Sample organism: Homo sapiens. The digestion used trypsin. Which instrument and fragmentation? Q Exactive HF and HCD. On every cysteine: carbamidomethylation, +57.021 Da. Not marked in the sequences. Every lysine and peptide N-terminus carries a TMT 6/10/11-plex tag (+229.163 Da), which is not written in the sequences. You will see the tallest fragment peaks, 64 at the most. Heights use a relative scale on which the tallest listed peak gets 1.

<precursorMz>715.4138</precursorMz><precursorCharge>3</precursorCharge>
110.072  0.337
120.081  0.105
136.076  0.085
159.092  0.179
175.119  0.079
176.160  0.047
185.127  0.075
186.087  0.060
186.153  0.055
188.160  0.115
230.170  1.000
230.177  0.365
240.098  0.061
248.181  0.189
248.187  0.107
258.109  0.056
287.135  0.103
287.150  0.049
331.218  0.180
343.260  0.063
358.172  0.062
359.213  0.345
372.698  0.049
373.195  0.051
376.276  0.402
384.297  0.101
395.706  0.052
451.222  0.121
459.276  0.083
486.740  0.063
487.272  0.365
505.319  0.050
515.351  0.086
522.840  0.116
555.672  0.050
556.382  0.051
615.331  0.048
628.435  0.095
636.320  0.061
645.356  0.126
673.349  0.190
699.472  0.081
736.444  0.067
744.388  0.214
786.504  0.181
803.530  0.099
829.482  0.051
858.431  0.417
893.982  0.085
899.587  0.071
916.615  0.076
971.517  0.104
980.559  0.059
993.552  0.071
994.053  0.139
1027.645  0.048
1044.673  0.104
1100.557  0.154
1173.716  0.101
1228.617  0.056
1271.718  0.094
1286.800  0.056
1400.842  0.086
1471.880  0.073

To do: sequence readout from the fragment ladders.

The neutral mass is 2143.220 Da for the 3+ precursor at m/z 715.4138.

y ions: C-terminus first, starting mass water plus a proton (19.018):
y1 376.276: +357.258 = K(+229.16)
y? 803.530: +427.254 = residues left unassigned
y? 916.615: +113.085 = L/I
y? 1044.673: +128.058 = Q
y? 1173.716: +129.043 = E
y? 1286.800: +113.084 = L/I
y? 1400.842: +114.042 = N
y? 1471.880: +71.038 = A
MH+ - last y ion: 672.35 = residues left unassigned

b ions, from the N-terminus, starting at a proton (1.007):
b1 359.213: +358.206 = E with the terminal +229.16
b2 487.272: +128.059 = Q
b3 673.349: +186.077 = W
b4 744.388: +71.039 = A
b5 858.431: +114.043 = N
b6 971.517: +113.086 = L/I
b7 1100.557: +129.040 = E
b8 1228.617: +128.060 = Q

These steps get as far as EQWANLEQL{427.254}K, leaving the gaps open. Each L may be isoleucine.

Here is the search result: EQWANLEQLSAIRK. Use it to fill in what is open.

SAIR accounts for the 427.254 gap (calc. 427.254).
Calculated mass 2143.216 Da; observed 2143.220 Da.

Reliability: high, 99%
Interpreted peaks: 376.276 is y1 | 803.530 is y5 | 916.615 is y6 | 1044.673 is y7 | 522.840 is y7++ | 1173.716 is y8 | 1286.800 is y9 | 1400.842 is y10 | 1471.880 is y11 | 736.444 is y11++ | 829.482 is y12++ | 359.213 is b1 | 487.272 is b2 | 673.349 is b3 | 744.388 is b4 | 858.431 is b5 | 971.517 is b6 | 1100.557 is b7 | 1228.617 is b8 | 515.351 is y2-NH3 | 628.435 is y3-NH3 | 699.472 is y4-NH3 | 786.504 is y5-NH3 | 899.587 is y6-NH3 | 1027.645 is y7-NH3 | 331.218 is a1 | 459.276 is a2 | 645.356 is a3 | 185.127 is int(AI) | 186.087 is int(AN) | 240.098 is int(EQ-H2O) | 258.109 is int(EQ) | 159.092 is W immonium | 230.170 is cleaved tag